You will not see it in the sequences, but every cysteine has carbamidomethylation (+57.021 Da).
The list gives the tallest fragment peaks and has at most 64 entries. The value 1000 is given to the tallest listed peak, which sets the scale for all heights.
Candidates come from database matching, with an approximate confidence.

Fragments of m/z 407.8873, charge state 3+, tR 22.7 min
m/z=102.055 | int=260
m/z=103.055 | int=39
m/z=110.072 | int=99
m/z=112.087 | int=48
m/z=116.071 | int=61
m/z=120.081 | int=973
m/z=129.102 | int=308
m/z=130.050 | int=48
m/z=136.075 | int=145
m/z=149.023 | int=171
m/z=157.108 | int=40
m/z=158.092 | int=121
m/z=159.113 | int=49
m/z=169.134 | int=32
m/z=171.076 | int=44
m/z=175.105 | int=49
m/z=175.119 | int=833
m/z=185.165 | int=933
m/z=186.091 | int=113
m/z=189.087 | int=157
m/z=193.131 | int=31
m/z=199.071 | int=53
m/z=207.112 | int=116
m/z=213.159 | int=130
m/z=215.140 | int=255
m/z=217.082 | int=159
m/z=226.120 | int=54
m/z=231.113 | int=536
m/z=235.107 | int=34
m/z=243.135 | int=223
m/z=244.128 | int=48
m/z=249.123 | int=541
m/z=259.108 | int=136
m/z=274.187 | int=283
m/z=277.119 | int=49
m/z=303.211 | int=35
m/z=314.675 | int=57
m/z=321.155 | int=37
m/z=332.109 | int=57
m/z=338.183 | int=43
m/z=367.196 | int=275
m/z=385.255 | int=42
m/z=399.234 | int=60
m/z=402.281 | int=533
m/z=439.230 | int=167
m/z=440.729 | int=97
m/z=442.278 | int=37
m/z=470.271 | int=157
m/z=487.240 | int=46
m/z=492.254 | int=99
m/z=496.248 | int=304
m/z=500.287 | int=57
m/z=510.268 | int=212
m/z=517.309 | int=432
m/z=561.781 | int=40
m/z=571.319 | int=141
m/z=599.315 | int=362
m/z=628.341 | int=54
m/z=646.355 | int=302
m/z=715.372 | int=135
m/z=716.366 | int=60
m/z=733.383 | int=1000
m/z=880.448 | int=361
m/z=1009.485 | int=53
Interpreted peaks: 175.119 -> y1 +R, 274.187 -> y2 +V, 402.281 -> y3 +K, 517.309 -> y4 +D, 646.355 -> y5 +E, 733.383 -> y6 +S, 367.196 -> y6(2+), 880.448 -> y7 +F, 440.729 -> y7(2+), 1009.485 -> y8 +E, 213.159 -> b2 +VI, 157.108 -> y1-H2O, 158.092 -> y1-NH3, 385.255 -> y3-NH3, 193.131 -> y3-NH3(2+), 500.287 -> y4-NH3, 628.341 -> y5-H2O, 314.675 -> y5-H2O(2+), 715.372 -> y6-H2O, 716.366 -> y6-NH3, 496.248 -> y8-H2O(2+), 185.165 -> a2, 189.087 -> internal-SE-CO, 199.071 -> internal-SE-H2O, 207.112 -> internal-FS-CO, 215.140 -> internal-IE-CO, 217.082 -> internal-SE, 235.107 -> internal-FS, 243.135 -> internal-IE, 244.128 -> internal-DK, 249.123 -> internal-EF-CO, 259.108 -> internal-EF-H2O, 277.119 -> internal-EF, 332.109 -> internal-SED, 102.055 -> imm(E), 112.087 -> imm(R-NH3), 120.081 -> imm(F)
Best hit: VIEFSEDKVR - firm, 99%
Mods: none | Chemical formula: C54H88N14O18 | Error: -0.0 ppm | Matched intensity: 74% | Bonds covered: 8 of 9 | From protein: Tight junction-associated protein 1 (TJAP1, Q5JTD0) | Organism: Homo sapiens | Observed mass: 1220.640 Da | Residues whose order the peaks leave open: V1-I2

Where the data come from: Derived from Homo sapiens. Conditions of this sample: strain: HCT116; material: cultured cells; extract: cytoplasmic fraction; treatment: untreated; method: shotgun LC-MS/MS, Q Exactive. The peptides result from digestion with trypsin. Fragmentation was carried out by HCD.